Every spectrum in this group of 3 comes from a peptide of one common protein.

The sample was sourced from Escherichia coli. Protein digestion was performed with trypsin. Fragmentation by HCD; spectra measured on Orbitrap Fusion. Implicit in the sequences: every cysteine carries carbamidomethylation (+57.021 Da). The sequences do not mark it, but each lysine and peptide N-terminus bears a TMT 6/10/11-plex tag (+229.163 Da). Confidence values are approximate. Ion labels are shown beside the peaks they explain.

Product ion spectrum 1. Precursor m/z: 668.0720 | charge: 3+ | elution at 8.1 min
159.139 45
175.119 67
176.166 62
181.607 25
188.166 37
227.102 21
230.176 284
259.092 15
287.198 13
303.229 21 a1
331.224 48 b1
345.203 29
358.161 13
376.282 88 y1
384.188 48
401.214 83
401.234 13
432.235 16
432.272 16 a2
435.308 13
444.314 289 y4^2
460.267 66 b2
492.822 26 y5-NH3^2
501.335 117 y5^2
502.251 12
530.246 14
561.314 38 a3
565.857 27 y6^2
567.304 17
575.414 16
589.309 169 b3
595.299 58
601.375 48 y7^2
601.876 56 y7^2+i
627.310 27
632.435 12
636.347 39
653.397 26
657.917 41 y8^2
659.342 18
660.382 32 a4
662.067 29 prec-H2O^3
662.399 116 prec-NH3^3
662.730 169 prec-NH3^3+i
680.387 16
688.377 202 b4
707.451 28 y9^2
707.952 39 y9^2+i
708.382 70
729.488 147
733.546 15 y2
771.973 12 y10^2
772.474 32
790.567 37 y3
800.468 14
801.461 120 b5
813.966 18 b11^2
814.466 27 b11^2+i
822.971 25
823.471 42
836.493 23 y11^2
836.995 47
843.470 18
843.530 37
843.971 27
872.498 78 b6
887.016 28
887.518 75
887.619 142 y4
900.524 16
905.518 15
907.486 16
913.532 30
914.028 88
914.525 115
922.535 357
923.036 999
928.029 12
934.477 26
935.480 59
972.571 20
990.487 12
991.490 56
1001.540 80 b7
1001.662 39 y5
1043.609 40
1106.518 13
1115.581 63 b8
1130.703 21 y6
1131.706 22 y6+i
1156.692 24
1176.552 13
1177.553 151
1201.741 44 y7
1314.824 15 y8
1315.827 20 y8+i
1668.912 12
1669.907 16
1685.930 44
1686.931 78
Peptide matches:
1. TEEVIAENPGKK (0.99)

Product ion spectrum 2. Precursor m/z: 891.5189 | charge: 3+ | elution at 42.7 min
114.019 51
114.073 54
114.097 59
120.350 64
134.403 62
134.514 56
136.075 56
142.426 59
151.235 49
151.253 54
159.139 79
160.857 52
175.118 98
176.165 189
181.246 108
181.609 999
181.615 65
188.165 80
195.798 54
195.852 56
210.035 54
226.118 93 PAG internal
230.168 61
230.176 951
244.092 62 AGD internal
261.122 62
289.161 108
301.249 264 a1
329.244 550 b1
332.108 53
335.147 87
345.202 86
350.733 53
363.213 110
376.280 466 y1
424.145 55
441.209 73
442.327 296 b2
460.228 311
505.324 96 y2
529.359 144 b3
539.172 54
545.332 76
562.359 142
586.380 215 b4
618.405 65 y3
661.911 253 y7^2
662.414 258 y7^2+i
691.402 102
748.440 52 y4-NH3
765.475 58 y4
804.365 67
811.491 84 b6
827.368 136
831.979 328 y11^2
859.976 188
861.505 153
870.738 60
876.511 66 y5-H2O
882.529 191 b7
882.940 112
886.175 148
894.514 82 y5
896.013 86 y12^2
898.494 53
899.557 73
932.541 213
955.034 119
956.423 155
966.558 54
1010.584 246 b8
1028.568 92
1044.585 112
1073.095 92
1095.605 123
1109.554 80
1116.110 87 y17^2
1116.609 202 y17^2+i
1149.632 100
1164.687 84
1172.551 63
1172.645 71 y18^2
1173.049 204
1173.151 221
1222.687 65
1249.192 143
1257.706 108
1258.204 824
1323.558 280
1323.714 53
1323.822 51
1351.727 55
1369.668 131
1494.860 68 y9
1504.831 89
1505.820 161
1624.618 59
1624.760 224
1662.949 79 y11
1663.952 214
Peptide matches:
1. VLSGPQAQPAGDKAEFIEK (0.99)

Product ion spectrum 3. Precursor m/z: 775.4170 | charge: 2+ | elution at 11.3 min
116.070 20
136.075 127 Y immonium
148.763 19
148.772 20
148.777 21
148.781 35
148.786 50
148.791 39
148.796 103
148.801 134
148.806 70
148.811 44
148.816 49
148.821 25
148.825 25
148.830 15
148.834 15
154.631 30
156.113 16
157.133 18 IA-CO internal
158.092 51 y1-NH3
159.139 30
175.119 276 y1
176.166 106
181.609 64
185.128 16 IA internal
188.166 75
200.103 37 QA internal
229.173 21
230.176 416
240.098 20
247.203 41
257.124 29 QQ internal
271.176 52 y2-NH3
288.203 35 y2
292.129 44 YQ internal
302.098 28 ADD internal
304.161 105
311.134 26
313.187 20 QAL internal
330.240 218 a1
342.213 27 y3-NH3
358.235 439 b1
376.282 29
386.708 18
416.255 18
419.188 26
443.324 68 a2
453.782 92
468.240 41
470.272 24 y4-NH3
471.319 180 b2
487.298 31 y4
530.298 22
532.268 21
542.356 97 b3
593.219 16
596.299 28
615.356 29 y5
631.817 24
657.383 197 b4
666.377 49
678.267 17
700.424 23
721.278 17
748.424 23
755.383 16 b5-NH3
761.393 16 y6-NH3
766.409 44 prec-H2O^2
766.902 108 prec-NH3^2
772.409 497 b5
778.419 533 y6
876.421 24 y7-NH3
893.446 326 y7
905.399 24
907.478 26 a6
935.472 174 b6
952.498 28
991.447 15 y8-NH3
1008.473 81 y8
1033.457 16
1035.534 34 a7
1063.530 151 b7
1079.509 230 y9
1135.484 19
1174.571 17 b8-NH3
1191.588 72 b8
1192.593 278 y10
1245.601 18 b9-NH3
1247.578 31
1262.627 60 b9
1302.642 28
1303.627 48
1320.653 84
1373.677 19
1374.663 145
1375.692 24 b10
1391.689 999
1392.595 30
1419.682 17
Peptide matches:
1. QIADDYQQALR (0.99)

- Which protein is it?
  6-phosphogluconate dehydrogenase, decarboxylating (gnd, P00350).

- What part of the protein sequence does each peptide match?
  TEEVIAENPGKK (39-50), VLSGPQAQPAGDKAEFIEK (302-320), QIADDYQQALR (395-405).

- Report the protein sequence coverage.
  9% (42 of 468 residues).